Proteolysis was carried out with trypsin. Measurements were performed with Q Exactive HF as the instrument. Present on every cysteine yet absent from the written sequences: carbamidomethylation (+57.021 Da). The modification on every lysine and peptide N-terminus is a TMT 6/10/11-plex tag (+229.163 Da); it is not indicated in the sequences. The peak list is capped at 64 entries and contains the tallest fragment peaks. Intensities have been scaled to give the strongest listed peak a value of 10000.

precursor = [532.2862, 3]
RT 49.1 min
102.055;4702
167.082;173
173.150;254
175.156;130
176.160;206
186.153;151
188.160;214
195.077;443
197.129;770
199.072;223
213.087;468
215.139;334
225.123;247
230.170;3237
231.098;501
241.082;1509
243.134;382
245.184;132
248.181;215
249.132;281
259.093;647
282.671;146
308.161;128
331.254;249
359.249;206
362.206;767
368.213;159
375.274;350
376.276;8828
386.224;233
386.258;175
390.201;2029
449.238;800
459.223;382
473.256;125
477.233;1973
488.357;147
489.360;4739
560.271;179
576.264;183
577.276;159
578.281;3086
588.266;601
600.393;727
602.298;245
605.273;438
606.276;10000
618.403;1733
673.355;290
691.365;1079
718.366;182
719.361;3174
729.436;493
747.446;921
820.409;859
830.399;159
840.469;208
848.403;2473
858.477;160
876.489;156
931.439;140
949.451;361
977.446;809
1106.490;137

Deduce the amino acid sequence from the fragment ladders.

Precursor record: m/z 532.2862 | charge 3+ | neutral mass 1593.837 Da.

From the C-terminus, the y series, with water plus one proton (19.018) as its origin:
y1 376.276: +357.258 = K(+229.16)
y2 489.360: +113.084 = L/I
y3 618.403: +129.043 = E
y4 747.446: +129.043 = E
y5 876.489: +129.043 = E
Difference between MH+ and the last y ion: 718.36 = a gap, left open

With a proton (1.007) as the starting point, the b ladder from the N-terminus reads:
b1 390.201: +389.194 = C(+57.02) with the terminal +229.16
b2 477.233: +87.032 = S
b3 606.276: +129.043 = E
b4 719.361: +113.085 = L/I
b5 848.403: +129.042 = E
b6 977.446: +129.043 = E
b7 1106.490: +129.044 = E
From the last b ion to the whole peptide (MH+, less water): 470.34 = possibly K(+229.16) + L/I (order not shown)

matched_peptide = CSELEEELK; calculated_mass = 1593.833 Da. Telling L from I takes more than these masses.

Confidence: almost certain, 99%
Ion assignments: y1 376.276, y2 489.360, y2²⁺ 245.184, y3 618.403, y4 747.446, y5 876.489, b1 390.201, b2 477.233, b3 606.276, b4 719.361, b5 848.403, b6 977.446, b7 1106.490, y1-NH3 359.249, y3-H2O 600.393, y4-H2O 729.436, y5-H2O 858.477, b2-H2O 459.223, b3-H2O 588.266, b5-H2O 830.399, a1 362.206, a2 449.238, a3 578.281, a4 691.365, a5 820.409, a6 949.451, int EL-CO 215.139, int EL-H2O 225.123, int EE-CO 231.098, int EE-H2O 241.082, int EL 243.134, int EE 259.093, E immonium 102.055, intact tag 230.170